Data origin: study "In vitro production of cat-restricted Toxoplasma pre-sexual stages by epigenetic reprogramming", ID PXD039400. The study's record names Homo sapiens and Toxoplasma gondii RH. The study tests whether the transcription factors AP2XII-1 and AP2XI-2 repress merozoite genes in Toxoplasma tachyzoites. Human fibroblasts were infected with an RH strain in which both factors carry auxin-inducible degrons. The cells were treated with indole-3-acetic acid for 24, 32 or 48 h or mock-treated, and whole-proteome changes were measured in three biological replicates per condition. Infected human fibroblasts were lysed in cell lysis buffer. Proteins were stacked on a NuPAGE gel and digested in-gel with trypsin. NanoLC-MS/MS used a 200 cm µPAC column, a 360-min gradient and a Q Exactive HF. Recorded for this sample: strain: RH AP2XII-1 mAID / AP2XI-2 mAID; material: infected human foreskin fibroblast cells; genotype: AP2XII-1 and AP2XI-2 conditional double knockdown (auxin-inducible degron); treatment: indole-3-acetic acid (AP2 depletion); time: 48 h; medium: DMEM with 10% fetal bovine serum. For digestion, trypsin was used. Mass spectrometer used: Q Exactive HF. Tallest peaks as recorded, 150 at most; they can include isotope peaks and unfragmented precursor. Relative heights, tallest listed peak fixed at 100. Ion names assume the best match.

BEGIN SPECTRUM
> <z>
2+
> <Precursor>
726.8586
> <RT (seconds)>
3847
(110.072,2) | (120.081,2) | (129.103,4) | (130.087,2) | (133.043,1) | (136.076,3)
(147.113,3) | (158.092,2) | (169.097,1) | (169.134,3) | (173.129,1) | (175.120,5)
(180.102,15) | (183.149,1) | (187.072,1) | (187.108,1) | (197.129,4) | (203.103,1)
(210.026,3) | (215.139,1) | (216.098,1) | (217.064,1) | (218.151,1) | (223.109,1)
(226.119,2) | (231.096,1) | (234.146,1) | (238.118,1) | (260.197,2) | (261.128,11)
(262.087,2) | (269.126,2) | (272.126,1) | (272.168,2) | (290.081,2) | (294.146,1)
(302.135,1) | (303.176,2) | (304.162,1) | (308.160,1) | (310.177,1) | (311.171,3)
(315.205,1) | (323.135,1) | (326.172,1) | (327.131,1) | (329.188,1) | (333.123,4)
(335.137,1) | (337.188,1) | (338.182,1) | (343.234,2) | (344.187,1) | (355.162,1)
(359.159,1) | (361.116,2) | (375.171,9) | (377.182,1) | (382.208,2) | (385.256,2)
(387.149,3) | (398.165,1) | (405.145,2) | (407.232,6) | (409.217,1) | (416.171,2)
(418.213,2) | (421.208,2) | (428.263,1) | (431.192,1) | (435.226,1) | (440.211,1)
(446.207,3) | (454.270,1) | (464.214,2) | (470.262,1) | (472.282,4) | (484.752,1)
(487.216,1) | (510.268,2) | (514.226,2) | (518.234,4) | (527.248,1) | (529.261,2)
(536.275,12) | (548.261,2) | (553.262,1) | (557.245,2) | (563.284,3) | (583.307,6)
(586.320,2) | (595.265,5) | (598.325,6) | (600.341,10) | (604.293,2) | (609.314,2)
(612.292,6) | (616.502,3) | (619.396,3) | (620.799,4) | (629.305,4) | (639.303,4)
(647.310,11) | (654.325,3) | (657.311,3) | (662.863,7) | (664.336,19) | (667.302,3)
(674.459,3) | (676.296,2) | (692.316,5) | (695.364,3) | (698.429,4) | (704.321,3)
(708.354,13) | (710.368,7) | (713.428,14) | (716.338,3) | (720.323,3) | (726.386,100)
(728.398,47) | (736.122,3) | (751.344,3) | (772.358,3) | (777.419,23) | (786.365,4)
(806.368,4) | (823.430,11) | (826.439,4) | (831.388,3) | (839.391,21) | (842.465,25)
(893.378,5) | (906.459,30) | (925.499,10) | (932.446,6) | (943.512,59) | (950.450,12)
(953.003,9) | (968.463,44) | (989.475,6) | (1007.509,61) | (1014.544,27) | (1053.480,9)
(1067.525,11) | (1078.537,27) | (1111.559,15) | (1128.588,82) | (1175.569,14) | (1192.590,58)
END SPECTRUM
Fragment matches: 147.113: y1 +K; 260.197: y2 +L; 407.232: y3 +M[Oxidation]; 536.275: y4 +E; 664.336: y5 +Q; 777.419: y6 +I; 906.459: y7 +E; 1007.509: y8 +T; 1078.537: y9 +A; 1192.590: y10 +N; 261.128: b2 +LM[Oxidation]; 375.171: b3 +N; 446.207: b4 +A; 676.296: b6 +TE; 129.103: y1-H2O; 130.087: y1-NH3; 343.234: y3-CH4SO; 647.310: y5-NH3; 842.465: y7-CH4SO; 943.512: y8-CH4SO; 1014.544: y9-CH4SO; 1128.588: y10-CH4SO; 1175.569: y10-NH3; 197.129: b2-CH4SO; 311.171: b3-CH4SO; 382.208: b4-CH4SO; 772.358: b7-NH3; 418.213: a4; 302.135: int. ATE; 333.123: int. M[Oxidation]NA; 405.145: int. QEM[Oxidation]
Rank 1: LM[Oxidation]NATEIQEM[Oxidation]LK, probability 99%
Modified residues: oxidation on M2 and oxidation on M10
Elemental formula: C60H105N15O22S2
Precursor error: +1.8 ppm
Cleavages seen: 10 of 11
Stretches of unproven order: L1-M2